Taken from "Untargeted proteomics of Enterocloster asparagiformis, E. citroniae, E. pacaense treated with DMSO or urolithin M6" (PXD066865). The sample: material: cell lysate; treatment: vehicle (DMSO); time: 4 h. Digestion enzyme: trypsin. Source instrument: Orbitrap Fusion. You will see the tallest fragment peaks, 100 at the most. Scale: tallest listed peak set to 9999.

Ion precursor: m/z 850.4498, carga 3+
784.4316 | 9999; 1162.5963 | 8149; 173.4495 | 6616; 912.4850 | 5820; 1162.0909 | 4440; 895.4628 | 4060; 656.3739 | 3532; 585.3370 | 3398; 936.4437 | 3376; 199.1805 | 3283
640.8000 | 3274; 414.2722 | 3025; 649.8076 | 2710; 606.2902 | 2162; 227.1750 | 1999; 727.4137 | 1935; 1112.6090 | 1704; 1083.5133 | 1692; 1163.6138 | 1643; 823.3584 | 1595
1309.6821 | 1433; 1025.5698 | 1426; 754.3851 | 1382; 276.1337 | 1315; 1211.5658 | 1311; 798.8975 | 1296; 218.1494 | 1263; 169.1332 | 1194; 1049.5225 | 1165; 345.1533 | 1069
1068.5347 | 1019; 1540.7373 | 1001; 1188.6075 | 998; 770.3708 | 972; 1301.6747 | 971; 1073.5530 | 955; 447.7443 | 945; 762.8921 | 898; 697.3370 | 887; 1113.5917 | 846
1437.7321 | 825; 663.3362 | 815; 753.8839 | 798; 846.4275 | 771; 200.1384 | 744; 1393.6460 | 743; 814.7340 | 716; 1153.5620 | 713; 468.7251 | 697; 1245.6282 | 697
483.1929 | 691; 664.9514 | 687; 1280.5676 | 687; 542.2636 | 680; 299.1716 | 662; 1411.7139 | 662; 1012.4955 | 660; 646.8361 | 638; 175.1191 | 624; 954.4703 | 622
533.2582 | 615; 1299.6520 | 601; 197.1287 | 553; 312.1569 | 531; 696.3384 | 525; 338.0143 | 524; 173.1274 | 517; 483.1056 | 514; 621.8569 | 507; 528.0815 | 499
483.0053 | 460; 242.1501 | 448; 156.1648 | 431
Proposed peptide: ILPVDSEHSAIFQSLQGAAGNPVAK
Conf.: 0.99
Not ruled out: none in contention
Formula: C113H181N31O36
Calculated monoisotopic mass: 2548.3286 Da
Precursor error: -0.4 ppm
Species: [Clostridium] asparagiforme
Residues whose order the peaks leave open: P3-E7, H8-A10, G20-N21, P22-V23, A24-K25
Ions assigned:
ion	m/z
y(2)	218.1494
y(4)	414.2722
y(6)	585.3370
y(7)	656.3739
y(8)	727.4137
y(9)	784.4316
y(10)	912.4850
y(11)	1025.5698
y(12)	1112.6090
y(23)++	1162.0909
b(2)	227.1750
b(7)	754.3851
b(10)	1049.5225
b(11)	1162.5963
b(12)	1309.6821
b(13)	1437.7321
b(14)++	762.8921
b(21)++	1068.5347
y(2)-H2O	200.1384
y(10)-NH3	895.4628
y(19)-NH3++	954.4703
y(23)-NH3++	1153.5620
b(14)-H2O++	753.8839
a(2)	199.1805
int(PV-CO)	169.1332
int(PV)	197.1287
int(LQ)	242.1501
int(FQ)	276.1337
int(LQG)	299.1716
int(PVD)	312.1569